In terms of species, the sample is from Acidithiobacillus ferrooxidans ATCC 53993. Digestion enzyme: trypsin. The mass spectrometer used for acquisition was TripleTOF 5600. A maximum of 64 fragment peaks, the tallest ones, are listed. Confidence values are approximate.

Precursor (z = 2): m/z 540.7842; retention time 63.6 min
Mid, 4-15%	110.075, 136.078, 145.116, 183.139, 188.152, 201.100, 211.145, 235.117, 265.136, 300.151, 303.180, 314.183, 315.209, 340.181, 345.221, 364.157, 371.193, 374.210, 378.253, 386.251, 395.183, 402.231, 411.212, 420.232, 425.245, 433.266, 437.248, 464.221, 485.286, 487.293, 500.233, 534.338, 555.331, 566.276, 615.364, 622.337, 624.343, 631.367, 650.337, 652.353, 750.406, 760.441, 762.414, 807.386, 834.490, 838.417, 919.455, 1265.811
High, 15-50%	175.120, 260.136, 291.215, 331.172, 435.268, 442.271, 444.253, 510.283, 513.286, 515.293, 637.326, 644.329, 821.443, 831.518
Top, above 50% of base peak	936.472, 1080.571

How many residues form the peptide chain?
It has 8 residues.

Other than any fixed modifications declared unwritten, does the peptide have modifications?
Yes - an iTRAQ 4-plex tag on the N-terminus.

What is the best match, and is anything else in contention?
(itraq4)-DALAEYVR
Reliability: 99%

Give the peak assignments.
175.12 y1; 437.25 y3; 637.33 y5; 750.41 y6; 821.44 y7; 260.14 b1; 331.17 b2; 444.25 b3; 515.29 b4; 644.33 b5; 807.39 b6; 420.23 y3-17; 402.23 y7-18^2+; 303.18 a2; 487.29 a4; 1080.57 precursor; 136.08 immonium Y